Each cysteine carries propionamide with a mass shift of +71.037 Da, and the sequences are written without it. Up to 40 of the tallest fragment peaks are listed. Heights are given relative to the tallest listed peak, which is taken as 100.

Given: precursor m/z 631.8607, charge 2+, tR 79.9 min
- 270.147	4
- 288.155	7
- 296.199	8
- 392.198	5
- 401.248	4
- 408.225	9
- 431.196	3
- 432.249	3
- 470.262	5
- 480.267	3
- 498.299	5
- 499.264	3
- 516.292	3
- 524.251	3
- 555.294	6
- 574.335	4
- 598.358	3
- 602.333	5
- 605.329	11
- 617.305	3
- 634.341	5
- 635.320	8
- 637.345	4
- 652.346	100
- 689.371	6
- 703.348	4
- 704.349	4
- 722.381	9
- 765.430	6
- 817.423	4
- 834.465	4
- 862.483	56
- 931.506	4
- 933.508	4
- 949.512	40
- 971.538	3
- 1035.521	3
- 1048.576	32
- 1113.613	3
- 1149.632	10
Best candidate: ITVSPIPFFNK
Est. probability: 99%
PTMs: none
Chemical formula: C62H95N13O15
Calculated monoisotopic mass: 1261.7071 Da
Share of listed intensity explained: 74%
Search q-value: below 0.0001
From protein: Auxilin (DNAJC6, O75061)
Protein's organism: Homo sapiens
Neutral mass: 1261.707 Da
Specificity: one end was not made by the enzyme
Stretches of unproven order: F9-K11
Peak identities:
* 270.147 = internal TVS-18
* 288.155 = internal TVS
* 296.199 = b(3)-18
* 392.198 = internal PFF
* 408.225 = y(3)
* 555.294 = y(4)
* 602.333 = internal PIPFF
* 635.320 = y(5)-17
* 652.346 = y(5)
* 765.430 = y(6)
* 862.483 = y(7)
* 931.506 = y(8)-18
* 949.512 = y(8)
* 1048.576 = y(9)
* 1149.632 = y(10)

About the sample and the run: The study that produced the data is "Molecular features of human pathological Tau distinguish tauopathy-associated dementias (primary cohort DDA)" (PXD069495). This sample is of Homo sapiens origin. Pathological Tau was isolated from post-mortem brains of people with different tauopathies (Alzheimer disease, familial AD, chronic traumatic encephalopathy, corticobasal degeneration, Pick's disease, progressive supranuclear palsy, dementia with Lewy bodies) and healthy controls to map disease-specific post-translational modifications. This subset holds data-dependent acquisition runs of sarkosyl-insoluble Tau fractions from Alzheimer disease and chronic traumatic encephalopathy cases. Recorded for this sample: material: cerebral cortex; clinical group: chronic traumatic encephalopathy; extract: sarkosyl-insoluble fraction. The proteins had been digested by trypsin. Measurements were performed with timsTOF Pro as the instrument.